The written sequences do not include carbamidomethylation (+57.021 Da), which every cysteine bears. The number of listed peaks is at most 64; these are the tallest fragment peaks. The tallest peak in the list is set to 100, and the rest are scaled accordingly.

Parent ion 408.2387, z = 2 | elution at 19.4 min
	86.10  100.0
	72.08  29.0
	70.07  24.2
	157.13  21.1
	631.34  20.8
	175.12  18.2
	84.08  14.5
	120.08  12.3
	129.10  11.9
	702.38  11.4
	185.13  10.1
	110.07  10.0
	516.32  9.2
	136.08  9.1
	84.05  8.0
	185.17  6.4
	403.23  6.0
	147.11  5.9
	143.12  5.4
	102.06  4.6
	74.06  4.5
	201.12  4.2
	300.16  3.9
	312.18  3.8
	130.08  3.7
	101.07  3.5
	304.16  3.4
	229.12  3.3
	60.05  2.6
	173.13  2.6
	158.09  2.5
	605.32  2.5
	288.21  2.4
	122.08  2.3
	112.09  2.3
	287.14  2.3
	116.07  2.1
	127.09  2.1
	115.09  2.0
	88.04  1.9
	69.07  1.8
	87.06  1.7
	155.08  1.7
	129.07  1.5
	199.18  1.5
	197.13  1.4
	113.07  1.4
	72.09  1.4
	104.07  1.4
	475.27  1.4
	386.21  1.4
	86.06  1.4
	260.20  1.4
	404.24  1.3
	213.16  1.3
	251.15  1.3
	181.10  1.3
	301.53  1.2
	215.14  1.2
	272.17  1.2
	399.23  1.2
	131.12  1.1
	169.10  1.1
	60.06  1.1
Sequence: LADLVER
Posterior probability: 90%
Explained intensity: 63% | Precursor neutral mass: 814.463 Da | Order not shown by the fragments: none
Matched peaks:
72.08	imm. V
84.05	imm. E-H2O
86.10	imm. L/I
88.04	imm. D
102.06	imm. E
112.09	imm. R-NH3
157.13	a2
158.09	y1-NH3
175.12	y1
185.13	b2
185.17	internal LV-CO
201.12	internal DL-CO
213.16	internal LV
229.12	internal DL
300.16	b3
304.16	y2
399.23	precursor-H2O^2+
403.23	y3
516.32	y4
631.34	y5
702.38	y6

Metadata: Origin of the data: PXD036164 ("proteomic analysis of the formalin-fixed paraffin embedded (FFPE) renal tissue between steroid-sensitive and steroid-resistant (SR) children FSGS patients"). Taxonomy: Homo sapiens. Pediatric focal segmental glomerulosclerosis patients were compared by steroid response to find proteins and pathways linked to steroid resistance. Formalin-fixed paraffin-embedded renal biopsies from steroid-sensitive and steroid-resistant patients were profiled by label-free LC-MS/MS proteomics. Conditions of this sample: material: kidney biopsy, formalin-fixed paraffin-embedded; clinical group: focal segmental glomerulosclerosis (children). The digestion used trypsin. The instrument was Q Exactive HF, and the fragmentation method was HCD.